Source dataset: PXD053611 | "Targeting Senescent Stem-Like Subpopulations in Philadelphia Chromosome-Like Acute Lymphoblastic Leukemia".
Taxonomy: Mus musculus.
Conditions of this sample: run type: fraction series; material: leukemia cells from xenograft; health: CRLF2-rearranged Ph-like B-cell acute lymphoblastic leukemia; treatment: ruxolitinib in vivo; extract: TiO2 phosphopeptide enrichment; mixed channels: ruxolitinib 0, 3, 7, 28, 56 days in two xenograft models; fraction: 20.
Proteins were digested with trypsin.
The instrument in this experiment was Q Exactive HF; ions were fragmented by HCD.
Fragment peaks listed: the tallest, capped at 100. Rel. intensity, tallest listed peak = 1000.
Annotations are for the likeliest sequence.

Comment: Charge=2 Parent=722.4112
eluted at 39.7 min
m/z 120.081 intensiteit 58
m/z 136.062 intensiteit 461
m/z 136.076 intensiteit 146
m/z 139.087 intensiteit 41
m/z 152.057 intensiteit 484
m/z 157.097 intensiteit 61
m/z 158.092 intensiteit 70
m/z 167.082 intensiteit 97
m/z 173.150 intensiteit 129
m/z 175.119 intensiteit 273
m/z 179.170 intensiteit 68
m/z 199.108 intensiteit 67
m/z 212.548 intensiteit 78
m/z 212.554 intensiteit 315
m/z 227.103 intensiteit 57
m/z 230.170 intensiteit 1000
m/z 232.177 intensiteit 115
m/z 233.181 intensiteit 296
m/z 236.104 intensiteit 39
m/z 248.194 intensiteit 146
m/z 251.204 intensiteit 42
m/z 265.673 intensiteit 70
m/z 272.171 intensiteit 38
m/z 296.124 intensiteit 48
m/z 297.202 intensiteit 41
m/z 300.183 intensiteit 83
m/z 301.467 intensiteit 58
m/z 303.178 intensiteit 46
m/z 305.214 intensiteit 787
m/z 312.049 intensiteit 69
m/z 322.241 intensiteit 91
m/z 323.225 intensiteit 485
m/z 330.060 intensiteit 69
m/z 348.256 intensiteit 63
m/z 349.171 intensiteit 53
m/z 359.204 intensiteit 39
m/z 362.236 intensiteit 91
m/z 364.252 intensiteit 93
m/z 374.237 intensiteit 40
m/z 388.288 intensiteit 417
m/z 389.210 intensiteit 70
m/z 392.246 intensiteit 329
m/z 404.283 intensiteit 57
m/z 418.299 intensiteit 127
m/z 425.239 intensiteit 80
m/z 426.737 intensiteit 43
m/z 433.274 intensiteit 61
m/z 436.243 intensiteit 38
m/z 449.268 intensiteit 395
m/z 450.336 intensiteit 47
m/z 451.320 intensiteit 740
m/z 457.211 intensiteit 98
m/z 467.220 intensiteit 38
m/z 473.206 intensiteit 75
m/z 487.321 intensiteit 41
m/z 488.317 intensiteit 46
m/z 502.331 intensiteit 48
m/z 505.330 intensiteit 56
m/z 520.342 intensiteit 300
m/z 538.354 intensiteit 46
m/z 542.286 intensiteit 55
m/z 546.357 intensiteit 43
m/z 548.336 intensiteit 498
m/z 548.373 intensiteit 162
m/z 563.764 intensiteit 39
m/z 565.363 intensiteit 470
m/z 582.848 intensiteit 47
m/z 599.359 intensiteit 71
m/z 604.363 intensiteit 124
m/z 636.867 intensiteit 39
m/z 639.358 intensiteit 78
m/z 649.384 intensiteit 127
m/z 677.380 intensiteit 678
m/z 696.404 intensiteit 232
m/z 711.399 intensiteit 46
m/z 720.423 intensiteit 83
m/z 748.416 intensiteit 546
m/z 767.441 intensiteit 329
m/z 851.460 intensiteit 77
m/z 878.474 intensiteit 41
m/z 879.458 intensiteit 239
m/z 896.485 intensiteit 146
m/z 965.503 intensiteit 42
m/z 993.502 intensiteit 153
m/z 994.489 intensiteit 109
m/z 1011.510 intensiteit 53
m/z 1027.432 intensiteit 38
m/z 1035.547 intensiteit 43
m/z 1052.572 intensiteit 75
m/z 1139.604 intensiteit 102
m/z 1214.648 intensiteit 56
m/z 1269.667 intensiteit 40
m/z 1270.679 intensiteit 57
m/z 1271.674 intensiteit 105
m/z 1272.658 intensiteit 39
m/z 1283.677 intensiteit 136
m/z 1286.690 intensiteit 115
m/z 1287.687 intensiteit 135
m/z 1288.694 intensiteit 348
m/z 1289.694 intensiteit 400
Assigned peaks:
451.320 y1 +K[+304.2071]
565.363 y2 +N
696.404 y3 +M
767.441 y4 +A
896.485 y5 +E
1052.572 y7 +GV
392.246 b1 +[+304.2071]-S
449.268 b2 +G
548.336 b3 +V
677.380 b4 +E
748.416 b5 +A
879.458 b6 +M
993.502 b7 +N
878.474 y5-H2O
1035.547 y7-NH3
364.252 a1
520.342 a3
649.384 a4
720.423 a5
851.460 a6
965.503 a7
305.214 cleaved tag
First choice: [+304.2071]-SGVEAMNK[+304.2071] [high, 99%]
Modified residues: a TMTpro tag on the N-terminus and a TMTpro tag on K8
Mass error: +2.1 ppm
Backbone bonds with an ion: 7 of 7
Species: Mus musculus
Neutral mass: 1442.808 Da